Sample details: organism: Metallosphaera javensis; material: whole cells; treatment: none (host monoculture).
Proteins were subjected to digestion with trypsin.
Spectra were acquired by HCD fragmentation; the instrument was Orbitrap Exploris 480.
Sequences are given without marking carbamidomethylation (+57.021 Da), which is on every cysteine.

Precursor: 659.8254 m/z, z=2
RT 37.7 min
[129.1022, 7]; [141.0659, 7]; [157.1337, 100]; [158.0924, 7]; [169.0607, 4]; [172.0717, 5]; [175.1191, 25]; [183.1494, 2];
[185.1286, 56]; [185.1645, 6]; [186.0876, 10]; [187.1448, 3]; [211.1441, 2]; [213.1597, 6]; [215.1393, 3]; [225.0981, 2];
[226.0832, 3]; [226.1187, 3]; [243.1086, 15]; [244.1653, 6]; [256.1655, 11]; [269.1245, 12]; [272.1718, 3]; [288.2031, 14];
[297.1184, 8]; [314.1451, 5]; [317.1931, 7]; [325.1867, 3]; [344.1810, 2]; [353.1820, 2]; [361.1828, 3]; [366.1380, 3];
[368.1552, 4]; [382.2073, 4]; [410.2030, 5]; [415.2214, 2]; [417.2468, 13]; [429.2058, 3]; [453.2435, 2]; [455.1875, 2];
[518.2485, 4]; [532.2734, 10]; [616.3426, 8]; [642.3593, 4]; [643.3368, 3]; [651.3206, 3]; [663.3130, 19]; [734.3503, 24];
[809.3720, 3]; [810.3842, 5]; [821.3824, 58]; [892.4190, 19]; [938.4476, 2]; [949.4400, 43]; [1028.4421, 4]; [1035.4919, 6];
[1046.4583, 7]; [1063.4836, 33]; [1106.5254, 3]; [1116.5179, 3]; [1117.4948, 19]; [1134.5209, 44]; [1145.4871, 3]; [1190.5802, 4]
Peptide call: AIANGASAMDELR
How sure: 0.99
Close rivals: -
Chemical formula: C53H91N17O20S | Monoisotopic mass: 1317.6347 Da | Backbone bonds with an ion: 11 of 12 | Measured neutral mass: 1317.636 Da | Residues whose order the peaks leave open: A1-I2
Marked peaks: 175.1191 y1 +R, 288.2031 y2 +L, 417.2468 y3 +E, 532.2734 y4 +D, 663.3130 y5 +M, 734.3503 y6 +A, 821.3824 y7 +S, 892.4190 y8 +A, 949.4400 y9 +G, 1063.4836 y10 +N, 1134.5209 y11 +A, 185.1286 b2 +AI, 256.1655 b3 +A, 158.0924 y1-NH3, 1046.4583 y10-NH3, 1116.5179 y11-H2O, 1117.4948 y11-NH3, 353.1820 b4-NH3, 410.2030 b5-NH3, 157.1337 a2, 172.0717 int. NG, 186.0876 int. AN, 243.1086 int. ANG, 314.1451 int. ANGA